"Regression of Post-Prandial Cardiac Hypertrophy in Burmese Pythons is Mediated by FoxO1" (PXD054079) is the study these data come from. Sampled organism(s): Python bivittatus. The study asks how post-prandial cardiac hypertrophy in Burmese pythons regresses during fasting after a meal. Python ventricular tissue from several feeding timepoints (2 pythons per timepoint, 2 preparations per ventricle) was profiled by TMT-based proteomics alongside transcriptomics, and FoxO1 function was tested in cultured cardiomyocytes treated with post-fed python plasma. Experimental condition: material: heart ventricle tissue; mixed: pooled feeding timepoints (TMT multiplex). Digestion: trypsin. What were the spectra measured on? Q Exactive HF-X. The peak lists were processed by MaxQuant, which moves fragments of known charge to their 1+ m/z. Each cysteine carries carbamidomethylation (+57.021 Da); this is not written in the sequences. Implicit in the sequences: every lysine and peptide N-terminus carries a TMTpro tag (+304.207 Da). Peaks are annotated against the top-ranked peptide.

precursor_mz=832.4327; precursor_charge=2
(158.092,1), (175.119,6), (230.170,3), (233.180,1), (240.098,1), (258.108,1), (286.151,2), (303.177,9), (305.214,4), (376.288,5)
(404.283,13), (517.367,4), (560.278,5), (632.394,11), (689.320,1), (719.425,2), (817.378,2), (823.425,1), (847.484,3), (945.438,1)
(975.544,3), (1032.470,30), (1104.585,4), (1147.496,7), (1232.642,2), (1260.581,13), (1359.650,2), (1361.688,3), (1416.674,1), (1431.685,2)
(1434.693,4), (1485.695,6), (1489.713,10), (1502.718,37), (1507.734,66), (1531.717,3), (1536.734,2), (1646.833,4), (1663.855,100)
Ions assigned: y1 175.119, y2 303.177, y4 560.278, y5 689.320, y6 817.378, y7 945.438, y8 1032.470, y9 1147.496, y10 1260.581, b1 404.283, b2 517.367, b3 632.394, b4 719.425, b5 847.484, b6 975.544, b7 1104.585, b8 1232.642, b9 1361.688, y1-NH3 158.092, y2-NH3 286.151, a1 376.288, precursor-H2O 2+ 823.425, precursor 1663.855, intact tag 305.214
Top candidate: VIDSQQEQEQR
Est. probability: 99%
PTMs: only the fixed ones
Chemical formula: C62[13C]7H115N19[15N]2O26
Calculated mass: 1662.8498 Da
Explained intensity: 62%
Backbone bonds with an ion: 10 of 10
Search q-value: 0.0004
Source protein: Enhancer of mRNA-decapping protein 4 (EDC4, A0A9F2MW01)
Protein positions: 994-1004
Neutral mass: 1662.851 Da